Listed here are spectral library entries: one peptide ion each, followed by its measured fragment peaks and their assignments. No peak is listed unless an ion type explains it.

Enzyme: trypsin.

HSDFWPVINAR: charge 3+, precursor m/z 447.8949
120.08 (27) immonium F
158.09 (11) y1-NH3
159.09 (100) immonium W
175.12 (42) y1
225.10 (16) b2
229.13 (8) y2-NH3
322.12 (9) b3-H2O
340.12 (29) b3
343.17 (9) y3-NH3
360.20 (14) y3
459.20 (17) a4
473.28 (60) y4
487.19 (37) b4
572.35 (35) y5
669.40 (50) y6
673.27 (16) b5
Est. probability: 99%

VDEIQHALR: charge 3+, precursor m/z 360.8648
158.09 (16) y1-NH3
175.12 (100) y1
187.11 (7) a2
248.65 (8) y4++
271.18 (7) y2-NH3
288.20 (17) y2
304.17 (13) y5-NH3++
359.24 (20) y3
496.30 (34) y4
624.36 (25) y5
737.44 (9) y6
Est. probability: 99%

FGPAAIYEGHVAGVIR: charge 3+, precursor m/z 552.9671
120.08 (100) immonium F
127.09 (19) int GP-CO
136.08 (36) immonium Y
141.10 (30) int PA-CO
155.08 (18) int GP
157.13 (17) int AI-CO
167.09 (6) int GH-CO
169.10 (33) int PA
175.12 (31) y1
177.10 (13) a2
185.13 (9) int AI
195.09 (9) int GH
205.10 (12) b2
209.14 (11) int HV-CO
226.12 (18) int GPA
237.13 (10) int HV
240.13 (30) int PAA
256.17 (8) int AAI
265.12 (6) int YE-CO
271.18 (5) y2-NH3
288.20 (6) y2
293.11 (5) int YE
297.16 (11) int GPAA
302.15 (6) b3
353.22 (5) int PAAI
376.23 (12) y7++
404.74 (12) y8++
444.29 (16) y4
460.26 (5) y9-H2O++
469.26 (11) y9++
515.33 (56) y5
550.80 (31) y10++
607.34 (11) y11++
614.40 (38) y6
642.86 (13) y12++
678.37 (10) y13++
751.46 (13) y7
808.48 (39) y8
937.52 (26) y9
1100.58 (35) y10
1213.67 (6) y11
Est. probability: 99%

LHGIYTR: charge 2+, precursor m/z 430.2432
136.08 (29) immonium Y
143.12 (3) int GI-CO
158.09 (7) y1-NH3
171.11 (3) int GI
175.12 (28) y1
195.09 (10) int HG
223.16 (18) a2
251.15 (37) b2
259.14 (8) y2-NH3
265.12 (4) int YT
276.17 (3) y2
290.16 (3) b3-H2O
308.17 (8) b3
334.18 (3) int GIY
364.70 (3) y6-H2O++
373.70 (56) y6++
422.20 (8) y3-NH3
439.23 (9) y3
552.32 (11) y4
592.31 (3) y5-NH3
609.33 (100) y5
746.39 (5) y6
Est. probability: 99%